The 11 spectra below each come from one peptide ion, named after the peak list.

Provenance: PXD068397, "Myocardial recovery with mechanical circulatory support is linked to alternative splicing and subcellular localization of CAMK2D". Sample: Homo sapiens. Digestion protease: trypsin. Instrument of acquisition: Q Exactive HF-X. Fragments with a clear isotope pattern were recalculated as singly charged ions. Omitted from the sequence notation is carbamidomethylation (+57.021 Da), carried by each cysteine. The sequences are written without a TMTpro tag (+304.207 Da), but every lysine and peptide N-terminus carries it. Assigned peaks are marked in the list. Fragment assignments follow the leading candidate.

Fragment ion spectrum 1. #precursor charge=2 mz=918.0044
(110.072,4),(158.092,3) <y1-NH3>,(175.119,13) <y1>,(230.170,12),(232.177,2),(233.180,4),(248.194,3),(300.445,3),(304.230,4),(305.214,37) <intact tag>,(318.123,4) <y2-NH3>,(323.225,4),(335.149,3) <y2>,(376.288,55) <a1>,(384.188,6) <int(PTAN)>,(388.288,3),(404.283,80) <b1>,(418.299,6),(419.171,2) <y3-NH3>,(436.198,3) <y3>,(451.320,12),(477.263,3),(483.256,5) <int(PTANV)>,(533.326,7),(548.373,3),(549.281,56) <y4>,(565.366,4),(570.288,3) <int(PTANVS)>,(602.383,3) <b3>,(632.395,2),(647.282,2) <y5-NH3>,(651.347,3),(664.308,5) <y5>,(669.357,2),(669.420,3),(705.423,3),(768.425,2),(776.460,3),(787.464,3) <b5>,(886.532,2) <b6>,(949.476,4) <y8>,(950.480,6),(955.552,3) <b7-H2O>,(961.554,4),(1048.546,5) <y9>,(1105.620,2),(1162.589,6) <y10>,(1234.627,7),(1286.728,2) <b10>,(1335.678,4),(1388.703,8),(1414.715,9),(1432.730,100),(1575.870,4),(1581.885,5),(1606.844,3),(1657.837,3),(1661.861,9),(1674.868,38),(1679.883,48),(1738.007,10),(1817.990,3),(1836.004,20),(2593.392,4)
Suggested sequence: VPTANVSVVDLTCR
Reliability: confident
Chemical formula: C72[13C]7H136N20[15N]2O25S
Explained intensity: 44%
Cleavages seen: 10 of 13
Protein's organism: Homo sapiens
Order taken from the database: P2-T3, S7-V9

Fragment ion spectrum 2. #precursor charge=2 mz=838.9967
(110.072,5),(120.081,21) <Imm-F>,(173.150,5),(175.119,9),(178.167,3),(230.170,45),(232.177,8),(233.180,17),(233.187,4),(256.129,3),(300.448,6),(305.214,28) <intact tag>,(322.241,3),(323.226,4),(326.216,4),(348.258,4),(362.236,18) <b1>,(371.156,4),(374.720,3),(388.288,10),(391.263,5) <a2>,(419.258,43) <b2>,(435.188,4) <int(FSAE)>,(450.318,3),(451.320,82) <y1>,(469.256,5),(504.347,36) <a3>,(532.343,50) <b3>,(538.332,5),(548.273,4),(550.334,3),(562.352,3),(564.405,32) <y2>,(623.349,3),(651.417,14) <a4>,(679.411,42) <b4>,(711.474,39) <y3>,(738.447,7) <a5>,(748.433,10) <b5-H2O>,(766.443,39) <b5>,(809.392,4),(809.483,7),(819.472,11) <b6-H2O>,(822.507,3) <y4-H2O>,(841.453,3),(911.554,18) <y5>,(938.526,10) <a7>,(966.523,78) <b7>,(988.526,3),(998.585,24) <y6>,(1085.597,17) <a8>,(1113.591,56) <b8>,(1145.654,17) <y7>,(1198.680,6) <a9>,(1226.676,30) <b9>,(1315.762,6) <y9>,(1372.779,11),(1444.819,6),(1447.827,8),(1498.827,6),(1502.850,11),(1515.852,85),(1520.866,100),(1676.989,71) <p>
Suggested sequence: GGIFSAEFLK
Reliability: confident
Chemical formula: C67[13C]14H127N13[15N]4O20
Explained intensity: 67%
Cleavages seen: 8 of 9
Order taken from the database: A6-E7

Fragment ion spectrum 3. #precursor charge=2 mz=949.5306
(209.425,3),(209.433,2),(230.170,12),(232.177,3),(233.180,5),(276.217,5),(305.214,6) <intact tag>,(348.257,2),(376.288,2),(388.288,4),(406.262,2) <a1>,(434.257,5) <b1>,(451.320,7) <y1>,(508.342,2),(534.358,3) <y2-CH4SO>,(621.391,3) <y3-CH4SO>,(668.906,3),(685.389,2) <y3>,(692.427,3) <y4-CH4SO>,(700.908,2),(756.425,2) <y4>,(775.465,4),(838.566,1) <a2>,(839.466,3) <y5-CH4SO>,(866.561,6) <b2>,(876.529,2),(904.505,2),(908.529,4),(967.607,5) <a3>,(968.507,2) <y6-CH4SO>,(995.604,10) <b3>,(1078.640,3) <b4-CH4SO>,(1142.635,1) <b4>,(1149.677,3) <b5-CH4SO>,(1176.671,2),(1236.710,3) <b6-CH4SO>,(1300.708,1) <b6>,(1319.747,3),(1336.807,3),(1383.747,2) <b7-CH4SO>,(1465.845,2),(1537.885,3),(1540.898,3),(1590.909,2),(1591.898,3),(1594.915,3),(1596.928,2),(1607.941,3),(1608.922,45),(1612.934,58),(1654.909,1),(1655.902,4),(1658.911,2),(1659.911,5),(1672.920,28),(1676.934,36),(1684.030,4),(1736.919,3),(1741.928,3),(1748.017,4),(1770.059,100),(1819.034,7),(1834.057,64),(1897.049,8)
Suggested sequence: EKEM[Oxidation]ASM[Oxidation]K
Reliability: probable
Chemical formula: C62[13C]21H143N13[15N]6O25S2
Explained intensity: 14%
Cleavages seen: 7 of 7
Protein's organism: Homo sapiens
Order taken from the database: none

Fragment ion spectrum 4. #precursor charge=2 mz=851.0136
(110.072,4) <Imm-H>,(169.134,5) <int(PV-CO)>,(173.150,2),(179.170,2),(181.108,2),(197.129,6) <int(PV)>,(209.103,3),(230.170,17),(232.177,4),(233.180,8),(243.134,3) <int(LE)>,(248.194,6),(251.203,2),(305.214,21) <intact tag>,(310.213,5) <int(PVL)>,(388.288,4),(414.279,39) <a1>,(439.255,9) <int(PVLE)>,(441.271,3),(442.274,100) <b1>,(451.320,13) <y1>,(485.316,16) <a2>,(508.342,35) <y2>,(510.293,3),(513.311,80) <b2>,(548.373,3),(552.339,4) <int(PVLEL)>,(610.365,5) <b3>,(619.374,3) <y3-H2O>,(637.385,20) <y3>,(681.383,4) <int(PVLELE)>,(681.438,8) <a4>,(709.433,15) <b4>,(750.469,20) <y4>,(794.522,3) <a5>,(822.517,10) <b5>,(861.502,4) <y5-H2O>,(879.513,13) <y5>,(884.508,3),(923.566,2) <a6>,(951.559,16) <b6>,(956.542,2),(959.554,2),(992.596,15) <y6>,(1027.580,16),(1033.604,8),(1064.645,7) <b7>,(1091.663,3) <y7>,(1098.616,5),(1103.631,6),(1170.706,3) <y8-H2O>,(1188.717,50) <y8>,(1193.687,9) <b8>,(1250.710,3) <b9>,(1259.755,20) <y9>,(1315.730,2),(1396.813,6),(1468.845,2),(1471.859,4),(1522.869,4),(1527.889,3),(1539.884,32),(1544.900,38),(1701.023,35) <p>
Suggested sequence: HAPVLELEGK
Reliability: confident
Chemical formula: C65[13C]14H131N15[15N]4O21
Explained intensity: 76%
Cleavages seen: 9 of 9
Protein's organism: Homo sapiens
Order taken from the database: none

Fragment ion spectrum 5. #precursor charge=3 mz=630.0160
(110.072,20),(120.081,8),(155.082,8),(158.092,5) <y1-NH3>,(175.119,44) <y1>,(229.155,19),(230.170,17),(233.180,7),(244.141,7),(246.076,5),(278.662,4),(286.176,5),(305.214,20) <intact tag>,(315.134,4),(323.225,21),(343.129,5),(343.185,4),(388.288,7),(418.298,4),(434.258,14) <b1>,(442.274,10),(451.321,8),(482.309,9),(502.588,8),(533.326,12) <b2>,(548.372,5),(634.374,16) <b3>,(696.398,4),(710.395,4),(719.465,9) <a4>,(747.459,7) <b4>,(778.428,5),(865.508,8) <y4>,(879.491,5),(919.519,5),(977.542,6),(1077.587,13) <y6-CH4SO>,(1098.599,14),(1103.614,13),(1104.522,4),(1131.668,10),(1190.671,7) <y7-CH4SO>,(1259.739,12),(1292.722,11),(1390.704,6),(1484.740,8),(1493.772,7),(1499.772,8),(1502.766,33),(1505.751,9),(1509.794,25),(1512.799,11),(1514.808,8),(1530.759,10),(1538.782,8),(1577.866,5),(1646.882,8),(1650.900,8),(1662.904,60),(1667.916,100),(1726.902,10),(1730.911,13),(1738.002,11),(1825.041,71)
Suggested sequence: EVTIM[Oxidation]EEKER
Reliability: probable
Chemical formula: C68[13C]14H140N16[15N]4O27S
Explained intensity: 18%
Cleavages seen: 6 of 9
Protein's organism: Homo sapiens
Order taken from the database: M5-E6, E7-E9

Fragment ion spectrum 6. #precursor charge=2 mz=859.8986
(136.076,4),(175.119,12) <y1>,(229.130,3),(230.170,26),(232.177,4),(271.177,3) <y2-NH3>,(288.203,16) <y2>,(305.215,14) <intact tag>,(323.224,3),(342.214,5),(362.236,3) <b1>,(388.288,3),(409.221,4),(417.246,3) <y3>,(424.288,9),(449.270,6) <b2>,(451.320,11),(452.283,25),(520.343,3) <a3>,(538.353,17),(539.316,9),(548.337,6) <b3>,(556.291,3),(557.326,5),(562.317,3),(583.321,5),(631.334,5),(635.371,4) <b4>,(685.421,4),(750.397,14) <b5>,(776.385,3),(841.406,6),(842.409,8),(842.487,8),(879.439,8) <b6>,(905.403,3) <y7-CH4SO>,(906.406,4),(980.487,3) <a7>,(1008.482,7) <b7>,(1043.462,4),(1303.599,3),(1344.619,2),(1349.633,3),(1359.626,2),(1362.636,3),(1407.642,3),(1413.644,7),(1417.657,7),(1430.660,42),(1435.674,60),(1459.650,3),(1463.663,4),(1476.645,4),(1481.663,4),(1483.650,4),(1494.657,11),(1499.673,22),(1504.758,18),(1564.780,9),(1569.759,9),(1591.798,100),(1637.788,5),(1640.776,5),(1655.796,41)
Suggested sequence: GSVSDEEM[Oxidation]M[Oxidation]ELR
Reliability: probable
Chemical formula: C62[13C]7H116N16[15N]2O28S2
Explained intensity: 16%
Cleavages seen: 10 of 11
Protein's organism: Homo sapiens
Order taken from the database: none

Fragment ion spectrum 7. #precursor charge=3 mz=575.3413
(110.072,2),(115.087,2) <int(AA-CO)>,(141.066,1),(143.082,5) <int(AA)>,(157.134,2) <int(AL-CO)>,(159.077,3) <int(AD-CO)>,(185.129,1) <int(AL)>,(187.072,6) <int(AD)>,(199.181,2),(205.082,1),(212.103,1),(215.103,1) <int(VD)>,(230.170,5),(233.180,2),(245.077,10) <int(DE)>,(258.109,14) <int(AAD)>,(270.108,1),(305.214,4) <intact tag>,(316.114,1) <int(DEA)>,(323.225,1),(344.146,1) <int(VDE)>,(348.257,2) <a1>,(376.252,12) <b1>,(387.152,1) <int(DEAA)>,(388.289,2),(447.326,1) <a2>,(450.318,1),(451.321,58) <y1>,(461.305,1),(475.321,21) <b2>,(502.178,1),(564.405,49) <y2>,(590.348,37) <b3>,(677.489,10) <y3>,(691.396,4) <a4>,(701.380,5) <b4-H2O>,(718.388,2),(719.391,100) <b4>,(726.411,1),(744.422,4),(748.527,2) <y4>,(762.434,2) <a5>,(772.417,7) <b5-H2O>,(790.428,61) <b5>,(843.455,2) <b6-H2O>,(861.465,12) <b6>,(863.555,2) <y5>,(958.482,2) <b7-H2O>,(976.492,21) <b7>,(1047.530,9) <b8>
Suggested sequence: AVDEAADALLK
Reliability: confident
Chemical formula: C64[13C]14H132N14[15N]4O24
Explained intensity: 94%
Cleavages seen: 10 of 10
Protein's organism: Homo sapiens
Order taken from the database: none

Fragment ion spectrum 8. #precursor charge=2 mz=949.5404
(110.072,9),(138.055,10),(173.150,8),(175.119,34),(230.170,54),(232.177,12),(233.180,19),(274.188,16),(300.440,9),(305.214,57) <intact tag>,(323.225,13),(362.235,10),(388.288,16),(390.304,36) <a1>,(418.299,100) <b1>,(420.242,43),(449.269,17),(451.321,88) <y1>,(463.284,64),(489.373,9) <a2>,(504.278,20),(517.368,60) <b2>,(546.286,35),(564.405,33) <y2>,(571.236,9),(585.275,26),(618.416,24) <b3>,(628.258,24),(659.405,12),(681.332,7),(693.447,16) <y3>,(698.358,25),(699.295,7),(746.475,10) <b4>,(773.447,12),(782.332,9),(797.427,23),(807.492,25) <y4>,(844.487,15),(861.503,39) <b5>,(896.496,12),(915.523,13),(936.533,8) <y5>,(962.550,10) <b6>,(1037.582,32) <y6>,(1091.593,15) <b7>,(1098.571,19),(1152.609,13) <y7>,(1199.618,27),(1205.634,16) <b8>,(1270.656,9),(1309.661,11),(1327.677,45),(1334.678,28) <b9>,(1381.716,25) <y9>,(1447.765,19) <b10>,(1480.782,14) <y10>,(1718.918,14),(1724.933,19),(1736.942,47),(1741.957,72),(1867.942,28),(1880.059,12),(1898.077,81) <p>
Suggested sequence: LVTQDTENELK
Reliability: confident
Chemical formula: C70[13C]14H142N16[15N]4O28
Explained intensity: 46%
Cleavages seen: 10 of 10
Order taken from the database: none

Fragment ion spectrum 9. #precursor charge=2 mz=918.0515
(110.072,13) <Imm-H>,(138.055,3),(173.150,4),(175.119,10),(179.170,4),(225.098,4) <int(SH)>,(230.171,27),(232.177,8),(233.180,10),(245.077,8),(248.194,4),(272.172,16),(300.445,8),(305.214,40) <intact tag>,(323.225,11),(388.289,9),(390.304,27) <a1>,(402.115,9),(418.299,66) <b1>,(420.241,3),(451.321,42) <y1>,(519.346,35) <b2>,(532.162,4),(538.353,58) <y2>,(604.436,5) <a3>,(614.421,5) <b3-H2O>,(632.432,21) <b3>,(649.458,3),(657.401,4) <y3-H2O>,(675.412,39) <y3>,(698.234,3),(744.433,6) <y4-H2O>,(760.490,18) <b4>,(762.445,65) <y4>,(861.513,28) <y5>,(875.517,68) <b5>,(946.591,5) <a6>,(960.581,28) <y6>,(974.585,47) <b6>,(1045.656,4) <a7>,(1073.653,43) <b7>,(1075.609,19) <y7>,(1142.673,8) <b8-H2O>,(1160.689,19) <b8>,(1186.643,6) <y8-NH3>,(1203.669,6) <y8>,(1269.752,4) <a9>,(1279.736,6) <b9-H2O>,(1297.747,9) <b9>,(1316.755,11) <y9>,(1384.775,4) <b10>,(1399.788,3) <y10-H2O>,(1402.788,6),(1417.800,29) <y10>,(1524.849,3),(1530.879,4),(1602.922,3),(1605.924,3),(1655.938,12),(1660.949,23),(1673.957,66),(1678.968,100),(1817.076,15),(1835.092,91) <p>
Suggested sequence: ITLQDVVSHSK
Reliability: confident
Chemical formula: C69[13C]14H141N17[15N]4O24
Explained intensity: 70%
Cleavages seen: 10 of 10
Protein's organism: Homo sapiens
Order taken from the database: none

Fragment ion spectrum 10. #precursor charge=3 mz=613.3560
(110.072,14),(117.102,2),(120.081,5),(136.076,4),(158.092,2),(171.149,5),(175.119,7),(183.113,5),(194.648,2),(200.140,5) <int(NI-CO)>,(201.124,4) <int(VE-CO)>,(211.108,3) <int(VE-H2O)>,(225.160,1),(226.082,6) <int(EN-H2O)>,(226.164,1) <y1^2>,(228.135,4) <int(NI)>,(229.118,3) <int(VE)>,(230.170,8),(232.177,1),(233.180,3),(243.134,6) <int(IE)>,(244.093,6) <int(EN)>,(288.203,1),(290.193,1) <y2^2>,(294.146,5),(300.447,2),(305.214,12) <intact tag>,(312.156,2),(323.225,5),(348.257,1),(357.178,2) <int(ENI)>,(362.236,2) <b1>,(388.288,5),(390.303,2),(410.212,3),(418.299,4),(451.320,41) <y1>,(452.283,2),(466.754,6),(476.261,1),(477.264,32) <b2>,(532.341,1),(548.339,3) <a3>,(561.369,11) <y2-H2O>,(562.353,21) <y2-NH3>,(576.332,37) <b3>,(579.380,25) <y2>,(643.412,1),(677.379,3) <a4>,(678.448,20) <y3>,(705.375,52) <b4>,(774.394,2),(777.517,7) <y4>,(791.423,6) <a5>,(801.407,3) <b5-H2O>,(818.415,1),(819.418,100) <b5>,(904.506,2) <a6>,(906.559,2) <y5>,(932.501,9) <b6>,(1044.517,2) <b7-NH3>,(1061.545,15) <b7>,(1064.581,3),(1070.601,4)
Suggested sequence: GDVENIEVVQK
Reliability: confident
Chemical formula: C68[13C]14H138N16[15N]4O26
Explained intensity: 80%
Cleavages seen: 10 of 10
Protein's organism: Homo sapiens
Order taken from the database: none

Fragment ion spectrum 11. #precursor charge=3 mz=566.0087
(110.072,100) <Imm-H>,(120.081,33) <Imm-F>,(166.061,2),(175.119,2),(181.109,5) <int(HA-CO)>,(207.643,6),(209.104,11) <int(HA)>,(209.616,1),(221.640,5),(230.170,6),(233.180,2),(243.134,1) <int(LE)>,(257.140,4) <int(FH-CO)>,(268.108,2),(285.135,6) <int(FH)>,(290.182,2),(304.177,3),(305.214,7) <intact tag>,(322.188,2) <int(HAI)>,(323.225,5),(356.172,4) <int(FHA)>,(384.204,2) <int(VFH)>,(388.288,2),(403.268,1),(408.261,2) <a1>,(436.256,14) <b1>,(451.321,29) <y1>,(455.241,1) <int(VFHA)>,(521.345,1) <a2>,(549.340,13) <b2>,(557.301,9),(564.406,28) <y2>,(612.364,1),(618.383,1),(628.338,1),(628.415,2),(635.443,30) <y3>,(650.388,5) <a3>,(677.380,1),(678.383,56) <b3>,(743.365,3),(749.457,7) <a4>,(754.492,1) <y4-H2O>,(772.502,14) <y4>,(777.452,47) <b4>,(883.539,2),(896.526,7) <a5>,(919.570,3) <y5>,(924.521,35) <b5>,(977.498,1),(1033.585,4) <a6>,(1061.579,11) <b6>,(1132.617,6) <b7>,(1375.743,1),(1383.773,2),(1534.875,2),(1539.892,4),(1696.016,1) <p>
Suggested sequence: MLEVFHAIK
Reliability: confident
Chemical formula: C67[13C]14H132N14[15N]4O18S
Explained intensity: 88%
Cleavages seen: 8 of 8
Protein's organism: Homo sapiens
Order taken from the database: none